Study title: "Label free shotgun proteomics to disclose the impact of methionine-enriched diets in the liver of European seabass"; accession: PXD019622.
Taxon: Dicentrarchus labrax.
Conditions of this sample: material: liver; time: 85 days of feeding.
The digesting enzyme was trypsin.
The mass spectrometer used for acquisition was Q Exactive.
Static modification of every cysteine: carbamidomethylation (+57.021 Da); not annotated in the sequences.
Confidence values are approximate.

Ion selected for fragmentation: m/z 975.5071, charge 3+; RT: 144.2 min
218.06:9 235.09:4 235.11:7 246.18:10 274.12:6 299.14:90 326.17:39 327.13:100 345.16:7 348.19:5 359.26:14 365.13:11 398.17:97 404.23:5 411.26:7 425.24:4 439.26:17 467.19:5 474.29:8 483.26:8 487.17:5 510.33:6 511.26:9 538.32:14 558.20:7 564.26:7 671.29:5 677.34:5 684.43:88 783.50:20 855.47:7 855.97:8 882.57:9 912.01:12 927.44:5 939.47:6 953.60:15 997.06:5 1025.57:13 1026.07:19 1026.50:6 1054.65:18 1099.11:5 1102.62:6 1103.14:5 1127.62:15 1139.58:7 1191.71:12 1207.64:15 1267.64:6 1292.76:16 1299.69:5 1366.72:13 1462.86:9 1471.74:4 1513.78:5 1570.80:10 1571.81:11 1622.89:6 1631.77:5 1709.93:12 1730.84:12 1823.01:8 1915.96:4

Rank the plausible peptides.
YYALCGFGGILSCGLTHTAVVPLDLVK
Match confidence: secure
Other contenders: nothing close

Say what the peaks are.
int. CG at 218.06 | int. YA at 235.11 | y2 at 246.18 | int. LC at 274.12 | a2 at 299.14 | int. PLD at 326.17 | b2 at 327.13 | int. ALC at 345.16 | int. YAL at 348.19 | y3 at 359.26 | int. CGF at 365.13 | b3 at 398.17 | int. VPLD at 425.24 | int. PLDL at 439.26 | y4 at 474.29 | a4 at 483.26 | b4 at 511.26 | int. PLDLV at 538.32 | b5 at 671.29 | y6 at 684.43 | y7 at 783.50 | y16++ at 855.47 | y16++ isotope at 855.97 | y8 at 882.57 | y17++ at 912.01 | y9 at 953.60 | y19++ at 997.06 | y20++ at 1025.57 | y20++ isotope at 1026.07 | y10 at 1054.65 | y21++ at 1099.11 | y22++ at 1127.62 | y11 at 1191.71 | y23++ at 1207.64 | y12 at 1292.76 | y25++ at 1299.69 | y14 at 1462.86 | y15 at 1622.89 | y16 at 1709.93 | y17 at 1823.01